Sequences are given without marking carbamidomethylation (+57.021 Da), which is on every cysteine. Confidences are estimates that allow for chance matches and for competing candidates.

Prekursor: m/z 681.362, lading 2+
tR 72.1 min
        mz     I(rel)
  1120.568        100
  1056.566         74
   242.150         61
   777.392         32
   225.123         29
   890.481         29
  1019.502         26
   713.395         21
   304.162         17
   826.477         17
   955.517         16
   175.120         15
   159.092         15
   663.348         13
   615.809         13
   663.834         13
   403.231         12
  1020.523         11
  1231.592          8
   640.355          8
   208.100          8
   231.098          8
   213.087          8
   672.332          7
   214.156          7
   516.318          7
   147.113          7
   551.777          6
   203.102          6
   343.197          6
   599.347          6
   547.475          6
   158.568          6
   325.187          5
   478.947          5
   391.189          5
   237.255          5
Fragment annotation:
* 175.120 = y1 +R
* 304.162 = y2 +E
* 403.231 = y3 +V
* 516.318 = y4 +L
* 663.348 = y5 +M(+15.99)
* 777.392 = y6 +N
* 890.481 = y7 +L
* 1120.568 = y9 +TE
* 242.150 = b2 +LQ
* 343.197 = b3 +T
* 713.395 = y6-CH4SO
* 826.477 = y7-CH4SO
* 955.517 = y8-CH4SO
* 1056.566 = y9-CH4SO
* 551.777 = y9-H2O++
* 1231.592 = y10-NH3
* 615.809 = y10-H2O++
* 225.123 = b2-NH3
* 325.187 = b3-H2O
* 214.156 = a2
* 203.102 = int(TE-CO)
* 213.087 = int(TE-H2O)
* 231.098 = int(TE)
Best candidate: LQTELNM(+15.99)LVER (0.99)
PTMs: oxidation on M7
Backbone bonds with an ion: 9 of 10
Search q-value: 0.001
Protein match: 26S proteasome non-ATPase regulatory subunit 2 (RvY_18076-1, A0A1D1WAK8)
Residues: 41-51
Taxon: Ramazzottius varieornatus
Neutral mass: 1360.709 Da

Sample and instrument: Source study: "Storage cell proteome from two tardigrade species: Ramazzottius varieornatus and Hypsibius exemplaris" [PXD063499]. Species listed for the study: Ramazzottius varieornatus and Hypsibius exemplaris. Sample details: material: storage cells; treatment: starved 48 h. enzyme=trypsin. The instrument was Orbitrap Exploris 480, and the fragmentation method was HCD.